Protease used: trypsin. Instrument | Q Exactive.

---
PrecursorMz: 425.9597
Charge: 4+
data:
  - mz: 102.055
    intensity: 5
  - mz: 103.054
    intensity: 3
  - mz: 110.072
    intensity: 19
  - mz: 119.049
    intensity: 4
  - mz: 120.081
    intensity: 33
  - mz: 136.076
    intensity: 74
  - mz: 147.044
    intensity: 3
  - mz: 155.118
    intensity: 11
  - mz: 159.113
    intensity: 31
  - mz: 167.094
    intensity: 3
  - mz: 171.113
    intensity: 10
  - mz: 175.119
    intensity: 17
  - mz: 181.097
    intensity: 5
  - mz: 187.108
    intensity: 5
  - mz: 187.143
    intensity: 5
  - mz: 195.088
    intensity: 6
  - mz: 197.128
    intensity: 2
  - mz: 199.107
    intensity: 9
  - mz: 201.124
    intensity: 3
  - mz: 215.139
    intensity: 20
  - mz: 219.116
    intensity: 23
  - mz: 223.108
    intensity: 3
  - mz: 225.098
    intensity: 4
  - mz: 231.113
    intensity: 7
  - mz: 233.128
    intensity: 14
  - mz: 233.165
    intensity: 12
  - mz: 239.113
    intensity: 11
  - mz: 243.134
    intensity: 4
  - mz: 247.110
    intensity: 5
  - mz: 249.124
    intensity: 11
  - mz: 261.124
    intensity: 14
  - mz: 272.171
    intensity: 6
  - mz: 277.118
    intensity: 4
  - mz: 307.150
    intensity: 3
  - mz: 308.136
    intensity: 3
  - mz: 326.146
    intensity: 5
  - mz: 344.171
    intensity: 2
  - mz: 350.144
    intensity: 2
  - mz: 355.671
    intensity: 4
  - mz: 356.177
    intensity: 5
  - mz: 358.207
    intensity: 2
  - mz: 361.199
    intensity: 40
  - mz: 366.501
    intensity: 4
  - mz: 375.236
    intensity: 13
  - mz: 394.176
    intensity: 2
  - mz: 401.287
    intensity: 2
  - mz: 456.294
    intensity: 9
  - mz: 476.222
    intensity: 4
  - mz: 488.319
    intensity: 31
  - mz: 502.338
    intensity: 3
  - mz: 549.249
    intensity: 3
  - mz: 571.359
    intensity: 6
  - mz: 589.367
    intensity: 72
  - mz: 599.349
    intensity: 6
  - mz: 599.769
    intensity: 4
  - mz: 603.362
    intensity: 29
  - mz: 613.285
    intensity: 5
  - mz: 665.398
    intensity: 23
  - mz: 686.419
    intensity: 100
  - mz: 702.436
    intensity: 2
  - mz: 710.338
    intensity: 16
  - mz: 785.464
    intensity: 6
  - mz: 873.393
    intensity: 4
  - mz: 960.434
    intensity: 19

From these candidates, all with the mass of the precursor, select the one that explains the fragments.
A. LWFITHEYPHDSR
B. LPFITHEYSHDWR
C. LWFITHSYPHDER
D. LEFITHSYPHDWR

Answer: D

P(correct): 99%
Assigned peaks: 136.076 is immonium Y, 361.199 is y_2, 120.081 is immonium F, 215.139 is a_2, 110.072 is immonium H, 960.434 is y_7, 175.119 is y_1, 710.338 is y_5, 613.285 is y_4, 326.146 is int. THS, 102.055 is immonium E, 243.134 is b_2, 476.222 is y_3, 366.501 is y_8 3+, 873.393 is y_6, 355.671 is y_5 2+, 599.769 is y_9 2+, 308.136 is int. THS-H2O, 549.249 is y_8 2+, 307.150 is y_4 2+, 344.171 is y_2-NH3, 350.144 is int. PHD